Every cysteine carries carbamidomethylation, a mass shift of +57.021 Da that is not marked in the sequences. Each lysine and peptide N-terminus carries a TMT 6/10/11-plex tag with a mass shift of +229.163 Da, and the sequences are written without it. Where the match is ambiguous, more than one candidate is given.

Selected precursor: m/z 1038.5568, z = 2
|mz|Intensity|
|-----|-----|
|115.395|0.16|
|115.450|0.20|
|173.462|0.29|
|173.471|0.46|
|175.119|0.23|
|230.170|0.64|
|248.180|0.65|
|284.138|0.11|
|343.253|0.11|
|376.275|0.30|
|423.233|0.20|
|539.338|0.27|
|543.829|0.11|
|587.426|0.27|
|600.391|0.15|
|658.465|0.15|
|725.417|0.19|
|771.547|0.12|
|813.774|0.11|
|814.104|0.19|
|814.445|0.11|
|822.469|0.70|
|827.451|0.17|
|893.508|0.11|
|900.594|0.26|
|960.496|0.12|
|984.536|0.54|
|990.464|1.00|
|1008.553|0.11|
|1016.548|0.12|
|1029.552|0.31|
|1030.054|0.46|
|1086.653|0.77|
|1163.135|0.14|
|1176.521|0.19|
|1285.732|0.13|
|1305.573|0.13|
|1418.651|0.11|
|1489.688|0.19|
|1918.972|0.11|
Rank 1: KAIEADFGSFETFR
Estimated probability: 99%
Mods: only the fixed ones
Molecular formula: C90[13C]8H148N20[15N]2O27
Calculated mass: 2075.1093 Da
Share of listed intensity explained: 49%
Backbone bonds with an ion: 7 of 13
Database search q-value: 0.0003
Taxon: Chaetomium thermophilum
Fragment matches:
y1 175.119
y3 423.233
y8 990.464
y10 1176.521
y11 1305.573
y12 1418.651
y13 1489.688
b1 587.426
b2 658.465
b3 771.547
b4 900.594
b6 1086.653
b11^2 827.451
precursor-18^2 1029.552
precursor-17^2 1030.054
tag ion 230.170

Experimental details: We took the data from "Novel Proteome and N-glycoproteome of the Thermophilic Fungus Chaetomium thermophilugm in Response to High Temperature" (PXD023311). The material is from Thermochaetoides thermophila. The sample: strain: CGMCC 3.17990; material: mycelium; medium: CCM medium; time: 3 days growth; temperature: 30, 50 and 55 °C mixed in one TMT set; fraction: 6. The protease used was trypsin. Instrument: Q Exactive Plus, HCD.